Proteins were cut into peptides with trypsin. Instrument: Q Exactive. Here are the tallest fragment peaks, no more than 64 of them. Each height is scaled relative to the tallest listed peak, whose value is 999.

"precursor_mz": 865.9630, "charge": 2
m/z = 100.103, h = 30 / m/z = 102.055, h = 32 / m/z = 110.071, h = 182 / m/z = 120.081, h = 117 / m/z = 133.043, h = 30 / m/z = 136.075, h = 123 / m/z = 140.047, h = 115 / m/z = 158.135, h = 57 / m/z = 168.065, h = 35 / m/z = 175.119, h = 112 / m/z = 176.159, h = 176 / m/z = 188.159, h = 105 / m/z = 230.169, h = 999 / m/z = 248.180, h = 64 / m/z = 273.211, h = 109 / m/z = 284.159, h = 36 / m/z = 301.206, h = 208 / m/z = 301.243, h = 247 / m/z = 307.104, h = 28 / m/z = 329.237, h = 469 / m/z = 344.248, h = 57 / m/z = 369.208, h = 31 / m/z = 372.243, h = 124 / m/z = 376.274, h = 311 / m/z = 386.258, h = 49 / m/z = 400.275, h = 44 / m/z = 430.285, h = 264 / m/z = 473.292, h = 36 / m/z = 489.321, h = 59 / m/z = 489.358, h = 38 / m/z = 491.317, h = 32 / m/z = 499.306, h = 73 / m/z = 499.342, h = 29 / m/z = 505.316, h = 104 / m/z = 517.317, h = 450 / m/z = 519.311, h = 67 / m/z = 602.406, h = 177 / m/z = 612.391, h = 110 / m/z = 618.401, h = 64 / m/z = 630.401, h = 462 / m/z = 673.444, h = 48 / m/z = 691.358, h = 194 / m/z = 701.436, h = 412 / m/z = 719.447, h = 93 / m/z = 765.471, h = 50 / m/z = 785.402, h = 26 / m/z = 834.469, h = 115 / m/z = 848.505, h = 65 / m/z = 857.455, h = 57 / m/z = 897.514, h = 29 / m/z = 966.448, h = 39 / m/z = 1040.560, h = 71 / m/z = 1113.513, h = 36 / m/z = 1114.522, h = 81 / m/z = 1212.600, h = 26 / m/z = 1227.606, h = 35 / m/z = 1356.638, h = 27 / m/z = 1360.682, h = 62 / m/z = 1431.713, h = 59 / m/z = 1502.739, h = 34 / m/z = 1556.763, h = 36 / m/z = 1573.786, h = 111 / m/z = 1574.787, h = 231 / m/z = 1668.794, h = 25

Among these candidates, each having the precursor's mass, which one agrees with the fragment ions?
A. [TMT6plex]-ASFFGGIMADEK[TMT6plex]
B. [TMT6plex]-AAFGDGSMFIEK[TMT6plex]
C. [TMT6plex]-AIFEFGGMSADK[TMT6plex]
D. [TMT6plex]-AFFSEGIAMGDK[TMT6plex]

B. How many b and y ions does each candidate match? 4 for A, 12 for B, 2 for C and 2 for D.

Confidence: 99%
Annotated peaks:
102.055	E immonium
120.081	F immonium
230.169	whole tag
273.211	a1
301.206	b1
344.248	a2
372.243	b2
376.274	y1
491.317	a3
505.316	y2
519.311	b3
618.401	y3
691.358	b5
765.471	y4
966.448	b8
1040.560	y7
1113.513	b9
1212.600	y9